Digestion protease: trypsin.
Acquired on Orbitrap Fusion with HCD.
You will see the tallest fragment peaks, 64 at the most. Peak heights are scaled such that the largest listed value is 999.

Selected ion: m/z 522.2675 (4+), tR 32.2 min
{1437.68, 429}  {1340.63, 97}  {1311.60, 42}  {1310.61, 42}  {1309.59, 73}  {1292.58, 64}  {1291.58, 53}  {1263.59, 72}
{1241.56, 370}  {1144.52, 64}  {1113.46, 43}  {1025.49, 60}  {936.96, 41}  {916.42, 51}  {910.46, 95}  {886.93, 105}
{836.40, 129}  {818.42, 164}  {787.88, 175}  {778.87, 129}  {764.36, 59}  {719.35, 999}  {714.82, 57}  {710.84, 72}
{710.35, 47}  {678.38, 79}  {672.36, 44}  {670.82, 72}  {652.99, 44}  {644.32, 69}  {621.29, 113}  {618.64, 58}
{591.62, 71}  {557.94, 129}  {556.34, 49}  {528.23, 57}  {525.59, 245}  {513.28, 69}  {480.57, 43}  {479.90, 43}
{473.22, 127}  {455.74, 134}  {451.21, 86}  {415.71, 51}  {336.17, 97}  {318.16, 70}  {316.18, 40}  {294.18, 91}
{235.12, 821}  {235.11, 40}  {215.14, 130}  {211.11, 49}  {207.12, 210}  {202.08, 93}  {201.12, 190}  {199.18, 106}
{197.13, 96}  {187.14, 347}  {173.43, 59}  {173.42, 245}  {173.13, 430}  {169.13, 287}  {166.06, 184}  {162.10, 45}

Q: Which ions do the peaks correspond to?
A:
294.18 y2
678.38 y5
910.46 y7
455.74 y7++
1025.49 y8
1241.56 y10
621.29 y10++
1340.63 y11
670.82 y11++
1437.68 y12
719.35 y12++
479.90 y12+++
787.88 y13++
525.59 y13+++
836.40 y14++
557.94 y14+++
886.93 y15++
591.62 y15+++
215.14 b2
710.35 y12-H2O++
710.84 y12-NH3++
778.87 y13-H2O++
197.13 b2-H2O
316.18 b6-H2O++
187.14 a2
173.13 int(TV-CO)
201.12 int(TV)
207.12 int(PH-CO)
235.12 int(PH)
318.16 int(TPH-H2O)
336.17 int(TPH)
528.23 int(PVSED)

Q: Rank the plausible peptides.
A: LTVTPHPVSEDTMRPMFK (99%)

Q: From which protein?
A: Titin isoform X1 (ttn.2, A0A1S3PNJ9, Salmo salar), residues 30230 to 30247; the same sequence is also encoded elsewhere (other genes: 1).

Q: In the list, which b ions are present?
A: b2.

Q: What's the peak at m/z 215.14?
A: The signal at m/z 215.14 is annotated b2: the first 2 residues (LT), charge 1+.

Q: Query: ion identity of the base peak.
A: m/z 719.35 is labelled y12++, which refers to the last 12 residues (PVSEDTMRPMFK), charge 2+.